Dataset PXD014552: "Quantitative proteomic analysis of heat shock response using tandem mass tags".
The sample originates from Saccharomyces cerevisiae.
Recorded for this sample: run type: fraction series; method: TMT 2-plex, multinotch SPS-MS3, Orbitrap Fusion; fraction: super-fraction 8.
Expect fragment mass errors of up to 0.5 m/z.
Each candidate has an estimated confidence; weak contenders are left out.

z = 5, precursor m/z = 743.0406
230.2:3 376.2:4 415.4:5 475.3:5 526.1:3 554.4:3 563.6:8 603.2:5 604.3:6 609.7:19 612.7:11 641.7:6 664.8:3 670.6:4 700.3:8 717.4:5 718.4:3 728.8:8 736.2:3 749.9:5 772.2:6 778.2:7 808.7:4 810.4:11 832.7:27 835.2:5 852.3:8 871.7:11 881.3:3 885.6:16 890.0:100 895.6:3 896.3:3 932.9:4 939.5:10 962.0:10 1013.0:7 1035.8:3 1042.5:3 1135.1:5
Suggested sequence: [TMT6plex]-K[TMT6plex]IESSVDK[TMT6plex]LFSSSC[Carbamidomethyl]GPINK[TMT6plex]LEVK[TMT6plex]
Match probability: 99%
Modifications: a TMT 6/10/11-plex tag on the N-terminus, a TMT 6/10/11-plex tag on K1, a TMT 6/10/11-plex tag on K8, carbamidomethylation on C14, a TMT 6/10/11-plex tag on K19 and a TMT 6/10/11-plex tag on K23
Formula: C152[13C]20H289N34[15N]5O47S
Error: -0.0 ppm
Explained intensity: 24%
Bonds covered: 10 of 22
Residues whose order the peaks leave open: K1-E3, S4-D7, K8-F10, S13-C14, G15-K19
Identified fragments: y1+ 376.2, y2+ 475.3, y3+ 604.3, y4+ 717.4, y9++ 728.8, y11++ 852.3, y12++ 895.6, y13++ 939.5, b3++ 415.4, b7++ 609.7, b11++ 962.0, y4+ iso1 718.4